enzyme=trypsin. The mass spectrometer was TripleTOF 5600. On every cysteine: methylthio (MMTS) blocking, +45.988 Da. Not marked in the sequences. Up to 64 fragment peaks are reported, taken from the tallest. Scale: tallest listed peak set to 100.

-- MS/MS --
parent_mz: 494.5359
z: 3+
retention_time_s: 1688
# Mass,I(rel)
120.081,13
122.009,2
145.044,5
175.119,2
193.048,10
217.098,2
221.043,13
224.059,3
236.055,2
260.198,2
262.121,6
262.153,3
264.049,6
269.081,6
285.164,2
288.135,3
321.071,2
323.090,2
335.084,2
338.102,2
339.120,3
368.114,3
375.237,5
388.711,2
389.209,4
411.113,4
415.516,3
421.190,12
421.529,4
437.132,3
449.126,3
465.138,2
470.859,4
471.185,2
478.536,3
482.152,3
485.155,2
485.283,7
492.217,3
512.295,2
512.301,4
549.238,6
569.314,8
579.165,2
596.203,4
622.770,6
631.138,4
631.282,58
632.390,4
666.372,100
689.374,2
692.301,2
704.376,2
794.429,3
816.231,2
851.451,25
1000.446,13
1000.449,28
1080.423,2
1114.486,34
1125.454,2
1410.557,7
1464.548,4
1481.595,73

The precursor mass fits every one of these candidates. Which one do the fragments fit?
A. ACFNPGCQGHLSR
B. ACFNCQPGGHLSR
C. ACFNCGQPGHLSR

C, peptide ACFNCGQPGHLSR.

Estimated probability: 99%
Fragment assignments: y1 = 175.119, y2 = 262.153, y3 = 375.237, y4 = 512.295, y5 = 569.314, y5^2 = 285.164, y6 = 666.372, y7 = 794.429, y8 = 851.451, y9 = 1000.446, y10 = 1114.486, y11^2 = 631.282, y11^3 = 421.190, y12 = 1410.557, y12^3 = 470.859, b2 = 221.043, b3 = 368.114, b4 = 482.152, b7 = 816.231, y7-H2O^2 = 388.711, y7-NH3^2 = 389.209, y9-NH3^2 = 492.217, y10-NH3^2 = 549.238, y11-NH3^2 = 622.770, a2 = 193.048, precursor = 1481.595, NC-CO internal = 236.055, FN internal = 262.121, NC internal = 264.049, NCG internal = 321.071, CGQ internal = 335.084, CFN internal = 411.113, NCGQ internal = 449.126, immonium F = 120.081, y11^3+i = 421.529, y12^3+i = 471.185